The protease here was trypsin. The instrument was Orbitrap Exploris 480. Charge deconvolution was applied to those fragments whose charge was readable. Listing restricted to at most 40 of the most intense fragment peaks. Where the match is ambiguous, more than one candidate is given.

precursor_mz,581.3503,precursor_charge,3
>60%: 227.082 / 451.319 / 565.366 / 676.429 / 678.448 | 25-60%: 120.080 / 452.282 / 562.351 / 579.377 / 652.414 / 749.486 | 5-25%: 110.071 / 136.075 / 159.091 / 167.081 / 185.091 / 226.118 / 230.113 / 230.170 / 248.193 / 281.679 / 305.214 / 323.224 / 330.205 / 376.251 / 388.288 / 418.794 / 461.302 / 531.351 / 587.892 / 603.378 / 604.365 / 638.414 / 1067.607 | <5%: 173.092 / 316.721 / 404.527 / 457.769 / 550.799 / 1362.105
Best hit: (tmtpro)-FILATTDPQK(tmtpro) (prob. 0.99)
Mods: a TMTpro tag on the N-terminus and a TMTpro tag on K10
Error: +1.1 ppm
Share of listed intensity explained: 66%
Bonds covered: 7 of 9
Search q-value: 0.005
Observed mass: 1741.029 Da
Explained peaks: [(120.080, "imm F"), (173.092, "int(AT)"), (226.118, "int(PQ)"), (281.679, "y_2-NH3^2"), (305.214, "whole tag"), (330.205, "y_3-NH3^2"), (451.319, "y_1"), (452.282, "b_1"), (562.351, "y_2-NH3"), (565.366, "b_2"), (579.377, "y_2"), (676.429, "y_3"), (678.448, "b_3"), (749.486, "b_4")]